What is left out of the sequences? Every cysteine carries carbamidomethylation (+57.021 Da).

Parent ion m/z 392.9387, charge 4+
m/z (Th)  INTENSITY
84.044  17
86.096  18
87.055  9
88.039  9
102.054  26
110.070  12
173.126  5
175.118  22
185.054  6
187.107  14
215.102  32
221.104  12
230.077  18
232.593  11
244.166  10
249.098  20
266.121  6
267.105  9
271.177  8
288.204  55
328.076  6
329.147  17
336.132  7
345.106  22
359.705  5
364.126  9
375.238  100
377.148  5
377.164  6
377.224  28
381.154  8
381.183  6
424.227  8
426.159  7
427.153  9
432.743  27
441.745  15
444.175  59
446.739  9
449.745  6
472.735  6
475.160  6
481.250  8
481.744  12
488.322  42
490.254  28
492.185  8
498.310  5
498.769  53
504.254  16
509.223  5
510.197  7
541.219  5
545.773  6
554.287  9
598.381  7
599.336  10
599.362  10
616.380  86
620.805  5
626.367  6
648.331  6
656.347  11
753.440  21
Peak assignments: y1 at 175.118, y2 at 288.204, y3 at 375.238, y4 at 488.322, y5 at 616.380, y6 at 753.440, y6^2 at 377.224, y7^2 at 441.745, y8^2 at 498.769, y10^2 at 620.805, b2 at 215.102, b3 at 329.147, b4 at 444.175, b9^2 at 541.219, y2-NH3 at 271.177, y7-H2O^2 at 432.743, y8-NH3^2 at 490.254, y9-H2O^2 at 554.287, b4-H2O at 426.159, b4-NH3 at 427.153, a2 at 187.107, int DN at 230.077, int DND at 345.106, int NEH at 381.154, int ENEH at 510.197, imm(E-H2O) at 84.044, imm(L/I) at 86.096, imm(N) at 87.055, imm(D) at 88.039, imm(E) at 102.054, imm(H) at 110.070
Top candidate: VDNDENEHQLSLR (prob. 0.99)
PTMs: none; Chemical formula: C63H101N21O26; Explained intensity: 75%; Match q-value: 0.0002; From protein: Nucleophosmin (NPM1, P06748); Location: 33-45; Species: Homo sapiens; Observed mass: 1567.726 Da

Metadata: Organism: Homo sapiens. Conditions of this sample: strain: 585A1 induced pluripotent stem cell line; material: cells. Proteins were cut into peptides with trypsin. MS used: TripleTOF 5600.